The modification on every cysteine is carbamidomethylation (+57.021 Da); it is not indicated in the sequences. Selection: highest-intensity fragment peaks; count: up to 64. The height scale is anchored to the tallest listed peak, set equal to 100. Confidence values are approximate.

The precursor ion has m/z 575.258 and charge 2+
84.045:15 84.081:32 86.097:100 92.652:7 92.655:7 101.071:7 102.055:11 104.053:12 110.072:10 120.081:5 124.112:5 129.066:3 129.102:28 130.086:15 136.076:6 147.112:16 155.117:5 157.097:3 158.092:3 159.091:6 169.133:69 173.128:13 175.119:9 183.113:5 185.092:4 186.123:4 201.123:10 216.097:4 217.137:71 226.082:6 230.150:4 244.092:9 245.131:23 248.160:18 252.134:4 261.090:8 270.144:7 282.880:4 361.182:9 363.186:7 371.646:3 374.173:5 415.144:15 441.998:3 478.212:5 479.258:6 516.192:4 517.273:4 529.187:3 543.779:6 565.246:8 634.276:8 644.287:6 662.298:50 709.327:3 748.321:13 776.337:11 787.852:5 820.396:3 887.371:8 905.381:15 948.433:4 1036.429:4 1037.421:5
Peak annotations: imm E-H2O = 84.045, imm K-NH3 = 84.081, imm L/I = 86.097, imm E = 102.055, imm M = 104.053, y1-H2O = 129.102, y1-NH3 = 130.086, y1 = 147.112, PS-CO internal = 157.097, PS internal = 185.092, EN-CO internal = 216.097, a2 = 217.137, EN-H2O internal = 226.082, y2-H2O = 230.150, EN internal = 244.092, b2 = 245.131, y2 = 248.160, ME internal = 261.090, y3 = 363.186, b3 = 374.173, PSDD internal = 415.144, y4 = 478.212, PSDDT internal = 516.192, y5 = 565.246, y6-H2O = 644.287, y6 = 662.298, y7 = 776.337, y8-H2O = 887.371, y8 = 905.381, y9 = 1036.429
Peptide: IMENPSDDTK (high, 99%)
Modified residues: none
Molecular formula: C46H76N12O20S
Bonds covered: 9 of 9
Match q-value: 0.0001
Species: Sparus aurata
Precursor neutral mass: 1148.501 Da

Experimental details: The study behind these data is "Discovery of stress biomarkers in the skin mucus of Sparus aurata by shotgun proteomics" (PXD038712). Sample: Sparus aurata. Protease for the digest: trypsin. Spectrometer: Q Exactive.